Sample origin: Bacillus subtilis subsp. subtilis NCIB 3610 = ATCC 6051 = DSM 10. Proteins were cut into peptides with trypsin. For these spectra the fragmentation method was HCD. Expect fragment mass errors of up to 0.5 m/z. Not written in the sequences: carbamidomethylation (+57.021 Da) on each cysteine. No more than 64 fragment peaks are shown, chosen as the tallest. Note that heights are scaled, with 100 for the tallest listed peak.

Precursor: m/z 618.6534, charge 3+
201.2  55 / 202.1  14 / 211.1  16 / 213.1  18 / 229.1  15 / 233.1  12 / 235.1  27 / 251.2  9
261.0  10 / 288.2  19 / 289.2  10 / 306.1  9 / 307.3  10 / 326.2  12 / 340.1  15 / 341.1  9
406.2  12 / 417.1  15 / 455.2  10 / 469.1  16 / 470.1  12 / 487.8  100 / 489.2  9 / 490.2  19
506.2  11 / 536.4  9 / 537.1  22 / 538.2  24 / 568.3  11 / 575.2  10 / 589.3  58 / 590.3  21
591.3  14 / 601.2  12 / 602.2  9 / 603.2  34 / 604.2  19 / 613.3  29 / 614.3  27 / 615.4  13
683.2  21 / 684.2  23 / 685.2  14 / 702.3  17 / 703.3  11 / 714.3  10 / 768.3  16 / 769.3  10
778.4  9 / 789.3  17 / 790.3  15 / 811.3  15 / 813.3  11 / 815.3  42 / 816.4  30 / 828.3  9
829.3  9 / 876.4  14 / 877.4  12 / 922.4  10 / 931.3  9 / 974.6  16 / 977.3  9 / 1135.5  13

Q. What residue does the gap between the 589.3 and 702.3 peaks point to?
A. Here the gap is 113.0, a match for leucine or isoleucine (L/I) with its residue mass of 113.1.

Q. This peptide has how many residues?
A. It contains 16 residues.

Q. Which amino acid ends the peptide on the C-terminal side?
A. Arginine, i.e. R.

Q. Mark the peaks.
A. [(288.2, "y2"), (417.1, "y3"), (589.3, "y5"), (702.3, "y6"), (789.3, "y7"), (876.4, "y8"), (603.2, "b5"), (815.3, "b7"), (575.2, "a5"), (490.2, "b4 or b8++"), (590.3, "y5 isotope")]

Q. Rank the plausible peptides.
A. DRAFLPDYSSITAEIR
Probability correct: 99%

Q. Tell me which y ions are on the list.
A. y2, y3, y5, y6, y7 and y8.

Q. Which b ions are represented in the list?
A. b5 and b7.

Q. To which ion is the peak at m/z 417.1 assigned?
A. m/z 417.1 corresponds to y3, i.e. the last 3 residues (EIR), charge 1+.